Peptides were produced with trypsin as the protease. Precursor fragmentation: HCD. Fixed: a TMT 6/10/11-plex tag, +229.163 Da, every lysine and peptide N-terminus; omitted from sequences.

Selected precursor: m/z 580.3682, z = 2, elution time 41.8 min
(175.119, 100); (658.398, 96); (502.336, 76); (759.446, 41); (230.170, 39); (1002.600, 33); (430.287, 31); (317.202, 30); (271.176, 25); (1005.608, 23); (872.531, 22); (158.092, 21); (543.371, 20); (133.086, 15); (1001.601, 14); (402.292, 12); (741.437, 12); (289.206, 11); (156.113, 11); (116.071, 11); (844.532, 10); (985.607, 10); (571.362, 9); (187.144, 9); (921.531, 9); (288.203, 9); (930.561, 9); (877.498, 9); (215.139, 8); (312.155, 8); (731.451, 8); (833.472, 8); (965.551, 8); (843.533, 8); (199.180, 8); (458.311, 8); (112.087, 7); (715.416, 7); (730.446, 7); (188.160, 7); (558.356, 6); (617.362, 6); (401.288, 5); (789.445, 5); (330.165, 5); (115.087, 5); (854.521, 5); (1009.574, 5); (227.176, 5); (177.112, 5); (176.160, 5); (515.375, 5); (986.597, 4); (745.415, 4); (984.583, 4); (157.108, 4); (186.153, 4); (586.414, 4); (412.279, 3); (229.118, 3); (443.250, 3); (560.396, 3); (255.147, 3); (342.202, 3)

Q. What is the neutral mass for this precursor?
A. 1158.722 Da, calculated as (m/z − 1.00728) × 2.

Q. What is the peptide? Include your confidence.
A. SLLDTLLR
P(correct): 99%

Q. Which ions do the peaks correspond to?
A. 112.087 [immonium R-NH3]; 157.108 [y1-H2O]; 158.092 [y1-NH3]; 175.119 [y1]; 187.144 [int TL-CO]; 199.180 [int LL-CO]; 215.139 [int TL]; 227.176 [int LL]; 229.118 [int LD]; 230.170 [intact tag]; 271.176 [y2-NH3]; 288.203 [y2]; 289.206 [a1]; 312.155 [int LDT-H2O]; 317.202 [b1]; 330.165 [int LDT]; 342.202 [int LLD]; 401.288 [y3]; 402.292 [a2]; 412.279 [b2-H2O]; 430.287 [b2]; 443.250 [int LLDT]; 502.336 [y4]; 515.375 [a3]; 543.371 [b3]; 571.362 [precursor-H2O^2+]; 617.362 [y5]; 658.398 [b4]; 730.446 [y6]; 731.451 [a5]; 741.437 [b5-H2O]; 759.446 [b5]; 843.533 [y7]; 844.532 [a6]; 854.521 [b6-H2O]; 872.531 [b6]; 985.607 [b7]